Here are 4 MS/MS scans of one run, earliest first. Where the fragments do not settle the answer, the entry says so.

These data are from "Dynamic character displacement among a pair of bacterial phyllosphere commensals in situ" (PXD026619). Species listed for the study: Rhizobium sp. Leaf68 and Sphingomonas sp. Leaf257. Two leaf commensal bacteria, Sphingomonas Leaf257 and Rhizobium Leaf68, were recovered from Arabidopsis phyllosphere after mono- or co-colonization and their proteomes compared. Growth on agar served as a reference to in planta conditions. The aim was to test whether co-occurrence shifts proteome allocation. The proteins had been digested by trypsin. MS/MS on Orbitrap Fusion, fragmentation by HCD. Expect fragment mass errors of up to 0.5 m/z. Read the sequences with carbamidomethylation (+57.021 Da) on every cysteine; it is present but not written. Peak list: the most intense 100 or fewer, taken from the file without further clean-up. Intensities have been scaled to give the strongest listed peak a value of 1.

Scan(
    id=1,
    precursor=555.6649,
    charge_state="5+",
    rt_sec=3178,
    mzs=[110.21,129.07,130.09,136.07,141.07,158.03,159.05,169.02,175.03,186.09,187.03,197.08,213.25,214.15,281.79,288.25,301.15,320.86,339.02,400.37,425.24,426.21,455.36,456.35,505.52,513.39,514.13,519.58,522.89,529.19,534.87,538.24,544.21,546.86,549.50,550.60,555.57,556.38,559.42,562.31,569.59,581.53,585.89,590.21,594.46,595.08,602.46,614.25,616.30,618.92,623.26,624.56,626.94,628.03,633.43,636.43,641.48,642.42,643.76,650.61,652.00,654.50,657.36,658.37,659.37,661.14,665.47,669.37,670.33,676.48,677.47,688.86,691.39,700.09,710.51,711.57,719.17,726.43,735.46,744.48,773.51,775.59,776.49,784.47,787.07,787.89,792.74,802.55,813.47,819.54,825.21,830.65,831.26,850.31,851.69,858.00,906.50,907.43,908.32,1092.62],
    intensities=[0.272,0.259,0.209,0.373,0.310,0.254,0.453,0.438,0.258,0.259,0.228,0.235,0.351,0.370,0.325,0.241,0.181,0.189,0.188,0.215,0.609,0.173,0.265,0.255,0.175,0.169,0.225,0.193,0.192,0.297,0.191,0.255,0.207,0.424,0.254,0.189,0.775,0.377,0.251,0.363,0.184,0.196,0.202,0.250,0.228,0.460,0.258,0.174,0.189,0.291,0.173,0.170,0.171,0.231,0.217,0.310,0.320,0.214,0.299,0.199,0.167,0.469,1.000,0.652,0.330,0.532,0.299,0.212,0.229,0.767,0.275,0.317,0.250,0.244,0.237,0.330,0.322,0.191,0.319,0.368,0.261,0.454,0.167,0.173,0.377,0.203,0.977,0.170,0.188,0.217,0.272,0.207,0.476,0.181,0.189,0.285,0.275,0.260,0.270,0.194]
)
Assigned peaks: y1 (175.03) | y2 (288.25) | y3 (425.24) | y3^2 (213.25) | y4 (562.31) | y4^2 (281.79) | y5 (676.48) | y6 (775.59) | y7 (906.50) | y8 (1092.62) | y8^2 (546.86) | y19^3 (792.74) | b2 (214.15) | b4 (400.37) | b11^2 (616.30) | b2-NH3 (197.08) | a2 (186.09) | imm. H (110.21) | imm. W (159.05) | y3+i (426.21) | y5+i (677.47) | y6+i (776.49)
Likeliest peptide: VNADSSVSREWHEGQWMVNHHLR 98%
Modifications: none; Monoisotopic mass: 2773.2892 Da; Share of listed intensity explained: 27%; Bond coverage: 11 of 22; From protein: Glycoside hydrolase family 97 protein (N4G62_09650, A0ABU5LQS9)

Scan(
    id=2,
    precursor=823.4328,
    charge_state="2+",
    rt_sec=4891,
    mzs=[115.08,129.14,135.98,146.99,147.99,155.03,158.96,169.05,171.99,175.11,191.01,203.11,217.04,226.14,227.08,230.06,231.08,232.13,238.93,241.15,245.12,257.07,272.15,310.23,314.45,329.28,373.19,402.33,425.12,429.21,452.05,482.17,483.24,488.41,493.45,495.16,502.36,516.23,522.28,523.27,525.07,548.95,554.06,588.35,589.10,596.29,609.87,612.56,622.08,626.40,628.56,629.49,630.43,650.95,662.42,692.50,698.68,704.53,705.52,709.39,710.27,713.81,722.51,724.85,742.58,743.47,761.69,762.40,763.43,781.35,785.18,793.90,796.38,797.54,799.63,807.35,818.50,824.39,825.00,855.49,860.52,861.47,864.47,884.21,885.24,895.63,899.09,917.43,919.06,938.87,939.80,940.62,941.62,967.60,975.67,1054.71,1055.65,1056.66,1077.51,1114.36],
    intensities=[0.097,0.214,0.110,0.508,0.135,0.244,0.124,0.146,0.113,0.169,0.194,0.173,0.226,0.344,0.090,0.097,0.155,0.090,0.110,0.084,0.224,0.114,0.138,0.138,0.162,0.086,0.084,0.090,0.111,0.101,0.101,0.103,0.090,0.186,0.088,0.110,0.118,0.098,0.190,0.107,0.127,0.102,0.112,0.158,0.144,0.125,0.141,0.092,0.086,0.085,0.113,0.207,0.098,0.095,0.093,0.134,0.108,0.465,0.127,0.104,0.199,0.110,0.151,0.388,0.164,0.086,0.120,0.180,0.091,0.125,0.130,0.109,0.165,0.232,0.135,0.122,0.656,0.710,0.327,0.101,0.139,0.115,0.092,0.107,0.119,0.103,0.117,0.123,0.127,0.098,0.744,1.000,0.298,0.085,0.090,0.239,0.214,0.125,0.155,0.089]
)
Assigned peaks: no ion series assigned
Likeliest peptide: unassigned

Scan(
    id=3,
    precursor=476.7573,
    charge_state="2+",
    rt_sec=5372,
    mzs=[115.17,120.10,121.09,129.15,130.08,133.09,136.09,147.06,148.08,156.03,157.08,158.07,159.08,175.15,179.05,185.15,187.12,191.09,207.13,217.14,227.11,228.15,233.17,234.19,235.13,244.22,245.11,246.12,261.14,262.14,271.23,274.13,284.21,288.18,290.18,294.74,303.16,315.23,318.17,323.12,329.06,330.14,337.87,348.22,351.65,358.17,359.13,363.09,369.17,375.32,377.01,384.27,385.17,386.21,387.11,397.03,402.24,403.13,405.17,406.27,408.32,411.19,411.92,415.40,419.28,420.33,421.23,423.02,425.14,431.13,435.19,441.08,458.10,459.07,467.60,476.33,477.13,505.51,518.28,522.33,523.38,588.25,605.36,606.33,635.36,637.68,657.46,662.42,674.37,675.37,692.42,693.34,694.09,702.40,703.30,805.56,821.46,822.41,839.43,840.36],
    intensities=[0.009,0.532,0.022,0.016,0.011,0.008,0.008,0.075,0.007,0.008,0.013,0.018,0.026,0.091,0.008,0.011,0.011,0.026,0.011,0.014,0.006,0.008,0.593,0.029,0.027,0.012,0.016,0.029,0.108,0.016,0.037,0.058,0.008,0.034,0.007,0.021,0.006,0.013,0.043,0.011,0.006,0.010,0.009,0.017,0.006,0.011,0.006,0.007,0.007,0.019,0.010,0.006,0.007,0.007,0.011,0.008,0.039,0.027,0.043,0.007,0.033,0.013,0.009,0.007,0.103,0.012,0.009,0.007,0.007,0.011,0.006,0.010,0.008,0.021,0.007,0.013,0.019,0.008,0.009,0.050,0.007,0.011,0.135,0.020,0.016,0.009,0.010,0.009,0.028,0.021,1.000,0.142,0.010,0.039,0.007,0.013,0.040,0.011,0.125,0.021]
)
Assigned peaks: y1 (175.15) | y2 (288.18) | y3 (419.28) | y4 (605.36) | y5 (692.42) | y6 (839.43) | b2 (261.14) | y2-NH3 (271.23) | y3-NH3 (402.24) | y5-H2O (674.37) | y6-H2O (821.46) | a2 (233.17) | imm. F (120.10) | imm. W (159.08) | y3+i (420.33) | y4+i (606.33) | y5+i (693.34) | y6-H2O+i (822.41) | y6+i (840.36)
Likeliest peptide: LFSWMLR 98%
Modifications: none; Monoisotopic mass: 951.5000 Da; Share of listed intensity explained: 72%; Bond coverage: 6 of 6

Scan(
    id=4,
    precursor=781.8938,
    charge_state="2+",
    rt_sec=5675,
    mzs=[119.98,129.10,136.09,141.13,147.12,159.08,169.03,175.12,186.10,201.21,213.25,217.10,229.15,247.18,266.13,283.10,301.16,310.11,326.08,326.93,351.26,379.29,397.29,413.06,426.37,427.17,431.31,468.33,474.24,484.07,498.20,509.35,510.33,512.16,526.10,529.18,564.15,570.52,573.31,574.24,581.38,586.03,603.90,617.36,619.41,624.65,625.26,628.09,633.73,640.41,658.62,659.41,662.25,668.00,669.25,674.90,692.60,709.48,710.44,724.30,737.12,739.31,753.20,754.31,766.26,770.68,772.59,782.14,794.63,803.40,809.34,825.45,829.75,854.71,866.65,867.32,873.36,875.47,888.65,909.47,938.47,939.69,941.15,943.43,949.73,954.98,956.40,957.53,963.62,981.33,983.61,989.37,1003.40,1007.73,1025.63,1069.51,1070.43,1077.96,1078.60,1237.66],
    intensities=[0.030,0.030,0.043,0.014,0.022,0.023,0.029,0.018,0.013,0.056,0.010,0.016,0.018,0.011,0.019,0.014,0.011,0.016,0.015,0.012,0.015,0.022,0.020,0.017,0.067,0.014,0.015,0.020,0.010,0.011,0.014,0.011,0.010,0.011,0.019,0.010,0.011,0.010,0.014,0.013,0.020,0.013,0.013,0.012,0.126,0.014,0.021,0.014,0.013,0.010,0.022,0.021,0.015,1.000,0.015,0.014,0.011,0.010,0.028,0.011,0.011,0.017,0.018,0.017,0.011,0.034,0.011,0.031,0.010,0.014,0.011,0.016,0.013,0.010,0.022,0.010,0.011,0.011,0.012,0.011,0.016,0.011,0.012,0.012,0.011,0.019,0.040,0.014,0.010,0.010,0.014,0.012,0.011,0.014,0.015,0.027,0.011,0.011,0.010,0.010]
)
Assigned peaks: y1 (147.12) | y3 (397.29) | y4 (468.33) | y6 (710.44) | y8 (956.40) | y9 (1069.51) | y11^2 (619.41) | y12^2 (668.00) | y1-H2O (129.10) | y3-H2O (379.29) | a2 (201.21) | imm. Y (136.09) | y8+i (957.53) | y9+i (1070.43)
Likeliest peptide: DLPPALMDEIASYK 99%
Modifications: none; Monoisotopic mass: 1561.7698 Da; Share of listed intensity explained: 53%; Bond coverage: 8 of 13; From protein: ABC transporter ATP-binding protein (N4G62_02725, A0ABU5LMH8)